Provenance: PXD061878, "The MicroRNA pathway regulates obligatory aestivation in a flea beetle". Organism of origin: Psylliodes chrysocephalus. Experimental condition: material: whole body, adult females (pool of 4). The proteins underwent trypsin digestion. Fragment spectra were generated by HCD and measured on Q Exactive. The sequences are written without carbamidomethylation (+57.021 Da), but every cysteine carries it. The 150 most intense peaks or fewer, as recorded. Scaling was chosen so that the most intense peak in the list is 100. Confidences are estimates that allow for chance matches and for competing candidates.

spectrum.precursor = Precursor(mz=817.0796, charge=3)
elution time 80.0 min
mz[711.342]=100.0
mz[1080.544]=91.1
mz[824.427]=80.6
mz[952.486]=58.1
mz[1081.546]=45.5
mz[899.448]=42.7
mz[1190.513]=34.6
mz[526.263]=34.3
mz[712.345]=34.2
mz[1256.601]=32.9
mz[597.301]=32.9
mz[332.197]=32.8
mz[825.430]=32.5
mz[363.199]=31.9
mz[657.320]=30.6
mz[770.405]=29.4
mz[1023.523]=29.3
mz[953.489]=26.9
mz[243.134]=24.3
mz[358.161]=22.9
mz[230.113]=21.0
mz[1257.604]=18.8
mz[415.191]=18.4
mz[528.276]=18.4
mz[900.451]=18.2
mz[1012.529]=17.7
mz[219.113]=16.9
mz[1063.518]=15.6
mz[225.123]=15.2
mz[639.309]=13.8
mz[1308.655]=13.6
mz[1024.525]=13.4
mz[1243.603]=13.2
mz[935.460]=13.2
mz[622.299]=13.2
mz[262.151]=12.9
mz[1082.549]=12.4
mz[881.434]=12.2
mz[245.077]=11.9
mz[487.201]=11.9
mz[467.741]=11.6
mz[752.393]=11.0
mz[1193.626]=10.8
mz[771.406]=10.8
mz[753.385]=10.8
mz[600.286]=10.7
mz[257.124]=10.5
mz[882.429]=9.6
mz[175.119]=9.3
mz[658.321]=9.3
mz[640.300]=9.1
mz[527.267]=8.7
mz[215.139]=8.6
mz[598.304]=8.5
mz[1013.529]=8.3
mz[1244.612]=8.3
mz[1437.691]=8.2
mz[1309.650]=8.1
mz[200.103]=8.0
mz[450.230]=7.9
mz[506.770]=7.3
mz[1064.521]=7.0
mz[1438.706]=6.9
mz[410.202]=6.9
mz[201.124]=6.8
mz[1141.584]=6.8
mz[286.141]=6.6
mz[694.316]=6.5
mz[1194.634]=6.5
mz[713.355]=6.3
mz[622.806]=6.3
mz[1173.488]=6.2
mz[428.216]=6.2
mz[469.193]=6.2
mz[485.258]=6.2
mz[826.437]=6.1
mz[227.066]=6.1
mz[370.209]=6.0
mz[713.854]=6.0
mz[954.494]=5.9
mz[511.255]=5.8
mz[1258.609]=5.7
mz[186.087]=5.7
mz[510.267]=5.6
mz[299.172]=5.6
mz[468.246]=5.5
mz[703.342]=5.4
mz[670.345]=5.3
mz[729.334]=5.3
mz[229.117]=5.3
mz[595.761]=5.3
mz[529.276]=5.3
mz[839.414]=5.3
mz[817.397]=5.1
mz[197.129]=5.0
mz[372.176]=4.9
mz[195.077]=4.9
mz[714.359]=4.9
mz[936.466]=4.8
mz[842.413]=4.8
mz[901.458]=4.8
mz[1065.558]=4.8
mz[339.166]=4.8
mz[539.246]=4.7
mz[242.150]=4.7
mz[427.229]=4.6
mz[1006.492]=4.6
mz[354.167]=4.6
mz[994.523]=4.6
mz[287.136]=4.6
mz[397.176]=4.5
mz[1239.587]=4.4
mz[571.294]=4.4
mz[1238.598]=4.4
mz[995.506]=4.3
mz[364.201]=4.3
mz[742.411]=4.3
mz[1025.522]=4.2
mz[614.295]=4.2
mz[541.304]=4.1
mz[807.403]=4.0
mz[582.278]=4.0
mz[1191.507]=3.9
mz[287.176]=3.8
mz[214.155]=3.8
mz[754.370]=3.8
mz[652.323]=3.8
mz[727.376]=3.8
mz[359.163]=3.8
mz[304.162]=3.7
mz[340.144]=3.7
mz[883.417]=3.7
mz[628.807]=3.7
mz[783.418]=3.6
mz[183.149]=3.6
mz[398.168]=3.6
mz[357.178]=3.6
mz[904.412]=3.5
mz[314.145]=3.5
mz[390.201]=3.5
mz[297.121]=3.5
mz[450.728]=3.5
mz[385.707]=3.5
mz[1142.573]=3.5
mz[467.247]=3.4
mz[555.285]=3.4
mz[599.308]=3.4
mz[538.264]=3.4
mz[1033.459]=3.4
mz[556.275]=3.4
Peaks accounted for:
  175.119 y1 +R
  262.151 y2 +S
  363.199 y3 +T
  526.263 y4 +Y
  597.301 y5 +A
  711.342 y6 +N
  824.427 y7 +L
  952.486 y8 +Q
  1023.523 y9 +A
  1080.544 y10 +G
  1193.626 y11 +L
  1308.655 y12 +D
  1437.691 y13 +E
  230.113 b2 +TQ
  287.136 b3 +G
  415.191 b4 +Q
  528.276 b5 +L
  657.320 b6 +E
  770.405 b7 +I
  899.448 b8 +E
  1012.529 b9 +I
  1141.584 b10 +E
  1256.601 b11 +D
  694.316 y6-NH3
  807.403 y7-NH3
  935.460 y8-NH3
  467.741 y8-H2O++
  1006.492 y9-NH3
  1063.518 y10-NH3
  398.168 b4-NH3
  510.267 b5-H2O
  511.255 b5-NH3
  639.309 b6-H2O
  640.300 b6-NH3
  752.393 b7-H2O
  753.385 b7-NH3
  881.434 b8-H2O
  994.523 b9-H2O
  995.506 b9-NH3
  1238.598 b11-H2O
  742.411 a7
  186.087 internal-QG
  200.103 internal-AQ
  201.124 internal-DL-CO
  214.155 internal-QL-CO
  215.139 internal-LE-CO
  225.123 internal-LE-H2O
  227.066 internal-ED-H2O
  229.117 internal-DL
  242.150 internal-QL
  243.134 internal-LE
  245.077 internal-ED
  257.124 internal-GAQ
  286.141 internal-DLG
  299.172 internal-GQL
  314.145 internal-QGQ
  354.167 internal-EIE-H2O
  357.178 internal-DLGA
  358.161 internal-IED
  370.209 internal-LGAQ
  372.176 internal-EIE
  427.229 internal-QGQL
  428.216 internal-GQLE
  485.258 internal-LEIE
  487.201 internal-EIED
  359.163 internal-IED isotope
  364.201 y3 isotope
  468.246 y8-H2O++ isotope
  527.267 y4 isotope
  529.276 b5 isotope
  598.304 y5 isotope
  599.308 y5 2nd isotope
  658.321 b6 isotope
  712.345 y6 isotope
  713.355 y6 2nd isotope
  714.359 y6 3rd isotope
  771.406 b7 isotope
  825.430 y7 isotope
  826.437 y7 2nd isotope
  900.451 b8 isotope
  901.458 b8 2nd isotope
  936.466 y8-NH3 isotope
  953.489 y8 isotope
  954.494 y8 2nd isotope
  1013.529 b9 isotope
  1024.525 y9 isotope
  1025.522 y9 2nd isotope
  1064.521 y10-NH3 isotope
  1081.546 y10 isotope
  1082.549 y10 2nd isotope
  1194.634 y11 isotope
  1257.604 b11 isotope
  1258.609 b11 2nd isotope
  1309.650 y12 isotope
  1438.706 y13 isotope
Proposed peptides:
1) TQGQLEIEIEDLGAQLNAYTSR [high]
Modifications: none
Calculated monoisotopic mass: 2448.2132 Da
Intensity explained: 80%
Cleavages seen: 20 of 21
From protein: Mitochondrial-processing peptidase subunit beta (PSYICH_LOCUS8300, A0A9P0CSJ0)
Protein's organism: Psylliodes chrysocephalus
Precursor neutral mass: 2448.217 Da